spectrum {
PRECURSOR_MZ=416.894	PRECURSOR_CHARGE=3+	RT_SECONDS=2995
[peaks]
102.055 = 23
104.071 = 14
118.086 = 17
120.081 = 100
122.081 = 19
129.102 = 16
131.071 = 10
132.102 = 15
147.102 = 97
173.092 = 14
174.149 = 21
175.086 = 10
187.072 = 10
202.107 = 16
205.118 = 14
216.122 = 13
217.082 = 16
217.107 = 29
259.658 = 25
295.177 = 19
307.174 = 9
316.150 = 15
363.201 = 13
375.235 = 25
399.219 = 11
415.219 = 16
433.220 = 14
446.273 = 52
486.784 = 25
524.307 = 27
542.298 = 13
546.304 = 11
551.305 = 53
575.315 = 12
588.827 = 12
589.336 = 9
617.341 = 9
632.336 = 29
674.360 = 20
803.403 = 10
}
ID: FERIAGEASRL (prob. 0.99)
Monoisotopic mass: 1247.6622 Da | Matched intensity: 48% | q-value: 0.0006 | Neutral mass: 1247.660 Da | Stretches of unproven order: S9-R10
Labelled peaks:
120.081  imm F
551.305  y10++
446.273  y4+
632.336  y6+
375.235  y3+
486.784  y9++
102.055  imm E
674.360  b6+
132.102  y1+
433.220  b3+
542.298  y10-H2O++
575.315  y5+
546.304  b4+
803.403  b7+
187.072  internal-GE
617.341  b5+

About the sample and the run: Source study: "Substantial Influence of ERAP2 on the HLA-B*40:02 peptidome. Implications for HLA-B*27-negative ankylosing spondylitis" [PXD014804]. Sample species: Homo sapiens. Conditions of this sample: strain: HMy2.C1R transfected with HLA-B*40:02; material: B lymphoblastoid cells; extract: HLA class I-bound peptides (W6/32 immunoaffinity, acid elution). Measurement was carried out with no protease digestion. Tandem mass spectra were obtained on Q Exactive by means of HCD fragmentation.